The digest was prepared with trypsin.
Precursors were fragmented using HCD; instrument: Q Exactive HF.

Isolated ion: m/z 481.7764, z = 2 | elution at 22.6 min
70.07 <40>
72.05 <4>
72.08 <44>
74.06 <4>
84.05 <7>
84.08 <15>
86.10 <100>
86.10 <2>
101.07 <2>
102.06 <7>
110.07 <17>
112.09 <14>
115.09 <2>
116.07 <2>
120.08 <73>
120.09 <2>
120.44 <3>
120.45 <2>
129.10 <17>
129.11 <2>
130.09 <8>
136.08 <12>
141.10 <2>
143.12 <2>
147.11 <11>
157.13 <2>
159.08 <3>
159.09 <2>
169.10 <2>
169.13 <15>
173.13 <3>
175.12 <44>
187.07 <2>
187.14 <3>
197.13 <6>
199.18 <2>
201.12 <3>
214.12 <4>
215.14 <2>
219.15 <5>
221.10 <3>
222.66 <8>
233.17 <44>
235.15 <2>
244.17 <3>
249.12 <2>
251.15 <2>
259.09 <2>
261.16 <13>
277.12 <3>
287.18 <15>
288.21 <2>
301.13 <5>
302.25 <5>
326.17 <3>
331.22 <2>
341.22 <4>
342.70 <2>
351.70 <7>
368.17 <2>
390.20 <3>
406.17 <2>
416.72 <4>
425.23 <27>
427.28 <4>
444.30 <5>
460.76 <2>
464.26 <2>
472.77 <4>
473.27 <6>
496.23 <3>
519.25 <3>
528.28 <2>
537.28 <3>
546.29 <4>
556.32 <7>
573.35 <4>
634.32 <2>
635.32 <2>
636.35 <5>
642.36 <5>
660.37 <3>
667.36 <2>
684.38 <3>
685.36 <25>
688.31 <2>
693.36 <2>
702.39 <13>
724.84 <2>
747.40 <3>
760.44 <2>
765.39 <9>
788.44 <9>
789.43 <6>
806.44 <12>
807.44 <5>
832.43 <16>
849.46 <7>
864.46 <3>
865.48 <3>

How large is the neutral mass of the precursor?
The value is 961.538 Da, the product of (m/z − 1.00728) and 2.

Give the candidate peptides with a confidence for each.
LFEELRR
Estimated probability: 99%

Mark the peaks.
175.12: y(1), 331.22: y(2), 444.30: y(3), 573.35: y(4), 287.18: y(4)++, 702.39: y(5), 351.70: y(5)++, 849.46: y(6), 425.23: y(6)++, 261.16: b(2), 390.20: b(3), 519.25: b(4), 788.44: b(6), 427.28: y(3)-NH3, 556.32: y(4)-NH3, 684.38: y(5)-H2O, 685.36: y(5)-NH3, 342.70: y(5)-H2O++, 832.43: y(6)-NH3, 416.72: y(6)-NH3++, 233.17: a(2), 760.44: a(6), 472.77: parent-H2O++, 473.27: parent-NH3++, 249.12: internal FE-CO, 259.09: internal EE, 277.12: internal FE, 406.17: internal FEE, 528.28: internal EELR, 84.05: imm(E-H2O), 86.10: imm(L/I), 102.06: imm(E), 112.09: imm(R-NH3), 120.08: imm(F), 129.11: imm(R)

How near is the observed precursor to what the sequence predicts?
The expected m/z is 481.7745, making the error +3.9 ppm.

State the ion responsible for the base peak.
The ion at m/z 86.10 is imm(L/I), corresponding to the immonium ion of leucine or isoleucine.